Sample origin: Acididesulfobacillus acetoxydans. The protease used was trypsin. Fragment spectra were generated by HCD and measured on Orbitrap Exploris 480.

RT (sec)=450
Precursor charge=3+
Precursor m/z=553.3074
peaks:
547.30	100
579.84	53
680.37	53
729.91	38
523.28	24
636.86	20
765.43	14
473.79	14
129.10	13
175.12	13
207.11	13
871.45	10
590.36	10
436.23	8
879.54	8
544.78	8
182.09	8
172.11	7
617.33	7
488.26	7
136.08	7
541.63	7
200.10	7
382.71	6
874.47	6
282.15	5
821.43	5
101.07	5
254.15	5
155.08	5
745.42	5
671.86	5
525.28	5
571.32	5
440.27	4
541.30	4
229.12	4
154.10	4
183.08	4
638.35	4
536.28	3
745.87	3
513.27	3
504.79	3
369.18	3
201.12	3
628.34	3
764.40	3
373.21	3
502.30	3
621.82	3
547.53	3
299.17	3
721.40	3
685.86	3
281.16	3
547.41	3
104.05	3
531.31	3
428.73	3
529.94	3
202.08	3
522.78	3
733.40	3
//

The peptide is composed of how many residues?
Peptide length = 15 residues.

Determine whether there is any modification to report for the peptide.
Nope.

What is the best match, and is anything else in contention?
QAVSNPDRTVSSIKR
Assignment confidence: confident
Other candidates: none found

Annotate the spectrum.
[(101.07, "a1"), (172.11, "a2"), (175.12, "y1"), (182.09, "b2-H2O"), (183.08, "b2-NH3"), (200.10, "b2"), (201.12, "int. TV"), (202.08, "int. SN"), (281.16, "b3-H2O"), (282.15, "b3-NH3"), (299.17, "b3"), (369.18, "b4-NH3"), (473.79, "y8 2+"), (531.31, "y9 2+"), (547.30, "parent-H2O 3+"), (571.32, "y10-NH3 2+"), (579.84, "y10 2+"), (590.36, "y5"), (621.82, "b12 2+"), (628.34, "y11-NH3 2+"), (636.86, "y11 2+"), (671.86, "y12-NH3 2+"), (680.37, "y12 2+"), (721.40, "y13-NH3 2+"), (729.91, "y13 2+"), (733.40, "b14-H2O 2+"), (765.43, "y14 2+")]

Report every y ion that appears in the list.
y1, y5, y8, y9, y10, y11, y12, y13 and y14.